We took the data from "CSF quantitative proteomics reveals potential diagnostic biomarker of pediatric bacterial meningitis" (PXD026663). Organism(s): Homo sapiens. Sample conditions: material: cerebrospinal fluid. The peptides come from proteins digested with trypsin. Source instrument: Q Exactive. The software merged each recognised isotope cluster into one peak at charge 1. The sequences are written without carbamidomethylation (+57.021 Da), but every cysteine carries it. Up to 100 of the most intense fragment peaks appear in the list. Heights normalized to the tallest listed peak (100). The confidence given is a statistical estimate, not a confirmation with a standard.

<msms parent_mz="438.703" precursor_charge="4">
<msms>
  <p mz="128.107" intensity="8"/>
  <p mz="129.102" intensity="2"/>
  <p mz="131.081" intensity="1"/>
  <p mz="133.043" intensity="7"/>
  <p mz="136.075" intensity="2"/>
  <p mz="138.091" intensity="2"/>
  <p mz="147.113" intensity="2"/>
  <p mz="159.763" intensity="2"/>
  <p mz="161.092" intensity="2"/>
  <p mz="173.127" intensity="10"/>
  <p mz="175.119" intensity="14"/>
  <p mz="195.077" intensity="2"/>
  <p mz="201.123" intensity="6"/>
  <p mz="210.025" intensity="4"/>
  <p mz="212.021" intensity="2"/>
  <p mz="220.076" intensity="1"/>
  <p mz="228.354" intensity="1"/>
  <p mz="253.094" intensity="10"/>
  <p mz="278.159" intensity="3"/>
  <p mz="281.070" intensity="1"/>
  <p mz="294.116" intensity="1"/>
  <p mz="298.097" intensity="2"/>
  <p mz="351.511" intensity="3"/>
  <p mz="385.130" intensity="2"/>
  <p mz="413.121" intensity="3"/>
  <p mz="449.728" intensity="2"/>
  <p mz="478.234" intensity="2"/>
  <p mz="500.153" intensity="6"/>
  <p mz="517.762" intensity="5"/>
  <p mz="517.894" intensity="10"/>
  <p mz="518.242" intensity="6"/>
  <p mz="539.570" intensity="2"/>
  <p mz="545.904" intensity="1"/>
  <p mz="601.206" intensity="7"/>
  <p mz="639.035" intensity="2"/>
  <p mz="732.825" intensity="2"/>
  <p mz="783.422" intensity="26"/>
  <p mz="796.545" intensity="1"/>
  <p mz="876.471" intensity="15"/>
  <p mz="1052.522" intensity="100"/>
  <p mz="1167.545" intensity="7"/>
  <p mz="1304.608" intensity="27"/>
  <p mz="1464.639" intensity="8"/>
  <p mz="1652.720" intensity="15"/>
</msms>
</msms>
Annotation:
133.043: C(cam) immonium
173.127: a2+
175.119: y1+
201.123: b2+
253.094: int(HD)
278.159: y4++
298.097: int(CH)
351.511: y9+++
385.130: int(SCH)
413.121: int(CHD)
449.728: y7++
478.234: y8++
500.153: int(SCHD)
517.762: y9-H2O++
517.894: y13+++
732.825: y12++
783.422: y6+
1052.522: y9+
1167.545: y10+
1304.608: y11+
1464.639: y12+
1652.720: y14+
Possible peptides:
- VTSCHDPGDVEHSRR: 0.99
Explained intensity: 80%
Cleavages seen: 11 of 14
Source protein: Seizure protein 6 homolog (SEZ6, Q53EL9)
Location: 768-782